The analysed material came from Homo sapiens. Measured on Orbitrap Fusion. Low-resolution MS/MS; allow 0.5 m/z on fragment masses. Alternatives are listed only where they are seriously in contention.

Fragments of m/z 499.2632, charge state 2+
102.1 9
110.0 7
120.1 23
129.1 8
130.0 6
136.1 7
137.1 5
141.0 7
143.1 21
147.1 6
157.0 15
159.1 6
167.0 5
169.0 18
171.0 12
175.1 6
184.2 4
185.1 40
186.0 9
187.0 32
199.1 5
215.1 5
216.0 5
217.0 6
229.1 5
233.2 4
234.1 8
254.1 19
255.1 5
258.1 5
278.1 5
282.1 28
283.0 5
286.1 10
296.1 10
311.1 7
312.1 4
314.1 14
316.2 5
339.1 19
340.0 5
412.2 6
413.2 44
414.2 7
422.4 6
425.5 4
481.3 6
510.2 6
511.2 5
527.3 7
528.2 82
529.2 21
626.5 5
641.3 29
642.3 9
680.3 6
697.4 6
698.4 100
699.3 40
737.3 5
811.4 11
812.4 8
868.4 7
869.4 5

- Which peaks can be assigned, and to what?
  185.1 -> y1 | 314.1 -> y2 | 413.2 -> y3 | 528.2 -> y4 | 641.3 -> y5 | 698.4 -> y6 | 811.4 -> y7 | 868.4 -> y8 | 187.0 -> b2 | 167.0 -> y1-H2O | 296.1 -> y2-H2O | 510.2 -> y4-H2O | 680.3 -> y6-H2O | 169.0 -> b2-H2O | 282.1 -> b3-H2O | 339.1 -> b4-H2O | 102.1 -> a1 | 159.1 -> a2 | 414.2 -> y3 13C | 529.2 -> y4 13C | 642.3 -> y5 13C | 699.3 -> y6 13C

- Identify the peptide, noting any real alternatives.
  EGLGLDVER(+10) (confidence 99%)

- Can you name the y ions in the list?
  y1, y2, y3, y4, y5, y6, y7 and y8.

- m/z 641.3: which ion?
  The peak at m/z 641.3 is y5: the last 5 residues (LDVER), charge 1+.

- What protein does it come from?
  NF-kappa-B-repressing factor (NKRF, O15226), residues 589 to 597.